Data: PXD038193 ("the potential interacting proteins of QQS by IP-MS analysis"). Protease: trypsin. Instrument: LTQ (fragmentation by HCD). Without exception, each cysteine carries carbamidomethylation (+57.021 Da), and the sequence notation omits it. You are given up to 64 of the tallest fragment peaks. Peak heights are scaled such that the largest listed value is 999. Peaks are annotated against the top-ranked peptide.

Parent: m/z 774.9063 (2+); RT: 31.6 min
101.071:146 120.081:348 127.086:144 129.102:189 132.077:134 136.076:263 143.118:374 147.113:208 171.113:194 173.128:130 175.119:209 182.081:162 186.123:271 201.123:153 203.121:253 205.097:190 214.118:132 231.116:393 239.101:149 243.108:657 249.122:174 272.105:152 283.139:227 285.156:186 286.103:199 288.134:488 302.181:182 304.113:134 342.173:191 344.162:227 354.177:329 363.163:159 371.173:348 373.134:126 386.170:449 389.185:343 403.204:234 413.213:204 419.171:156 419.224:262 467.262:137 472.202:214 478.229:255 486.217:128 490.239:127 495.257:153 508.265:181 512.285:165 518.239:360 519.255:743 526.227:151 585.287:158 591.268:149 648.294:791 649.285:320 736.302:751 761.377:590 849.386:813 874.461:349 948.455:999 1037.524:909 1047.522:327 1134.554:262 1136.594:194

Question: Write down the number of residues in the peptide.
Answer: A total of 15 residues.

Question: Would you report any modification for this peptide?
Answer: No reportable modification.

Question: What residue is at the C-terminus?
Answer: Residue: lysine (K).

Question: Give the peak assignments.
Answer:
147.113,y1 +K
419.224,y4 +GSQ
591.268,y6 +GD
648.294,y7 +G
761.377,y8 +I
874.461,y9 +I
1037.524,y10 +Y
1136.594,y11 +V
171.113,b2 +GI
285.156,b3 +N
413.213,b4 +Q
512.285,b5 +V
129.102,y1-18
495.257,b5-17
143.118,a2
101.071,imm. Q
136.076,imm. Y

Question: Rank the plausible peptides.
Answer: {"GINQVYIIGGDGSQK": "99%"}

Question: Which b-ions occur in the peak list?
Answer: b2, b3, b4 and b5.

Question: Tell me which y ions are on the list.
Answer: y1, y4, y6, y7, y8, y9, y10 and y11.